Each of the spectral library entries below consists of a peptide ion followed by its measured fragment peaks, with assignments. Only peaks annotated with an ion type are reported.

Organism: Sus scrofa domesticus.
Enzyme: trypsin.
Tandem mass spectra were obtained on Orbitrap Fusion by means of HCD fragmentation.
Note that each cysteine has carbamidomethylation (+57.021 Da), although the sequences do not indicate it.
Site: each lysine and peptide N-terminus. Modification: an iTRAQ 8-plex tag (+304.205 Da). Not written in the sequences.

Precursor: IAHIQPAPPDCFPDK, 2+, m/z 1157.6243
110.071 17 imm. H
305.208 33 intact tag
322.189 11 int(AHI)
390.300 10 a1
418.293 71 b1
451.315 63 y1
489.329 78 b2
598.395 35 a3
626.386 100 b3
663.396 33 y3
711.477 14 a4
739.475 38 b4
810.450 13 y4
867.534 58 b5
970.508 16 y5
1007.623 9 a7
1035.628 21 b7
1279.642 41 y8
1447.701 14 y10
1558.725 11 y11-NH3
Estimated probability: 0.99

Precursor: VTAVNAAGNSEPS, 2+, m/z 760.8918
203.103 100 y2
285.154 3 int(AVN)
376.286 3 a1
404.276 35 b1
487.312 8 b2-H2O
505.325 14 b2
548.366 5 a3
558.353 6 b3-H2O
576.361 34 b3
675.429 25 b4
789.472 27 b5
860.510 22 b6
931.548 11 b7
988.565 6 b8
1102.613 4 b9
1301.650 5 b11-NH3
Estimated probability: 0.99

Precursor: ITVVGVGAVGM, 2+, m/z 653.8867
129.102 10 int(VG-CO)
143.118 7 int(AV-CO)
150.059 24 y1
157.097 21 int(VG)
171.113 4 int(AV)
207.080 29 y2
214.119 12 int(GVG)
228.134 9 int(VGA)
256.166 3 int(VVG)
285.156 9 int(GVGA)
306.148 6 y3
313.188 3 int(VGVG)
390.297 7 a1
418.292 54 b1
501.329 19 b2-H2O
519.340 37 b2
590.414 10 a3
600.397 20 b3-H2O
618.408 69 b3
689.486 4 a4
717.476 45 b4
774.498 100 b5
845.577 4 a6
873.568 17 b6
930.587 48 b7
973.634 4 a8
1001.626 25 b8
Estimated probability: 0.99

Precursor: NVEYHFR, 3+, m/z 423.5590
110.072 76 imm. H
136.076 51 imm. Y
158.093 10 y1-NH3
175.119 60 y1
230.127 14 y3^2
305.162 7 y2-NH3
322.188 26 y2
391.258 9 a1
412.163 9 int(EYH-H2O)
419.251 100 b1
430.173 9 int(EYH)
442.213 7 y3-NH3
459.243 19 y3
490.322 17 a2
518.319 14 b2
622.309 20 y4
751.351 12 y5
Estimated probability: 0.99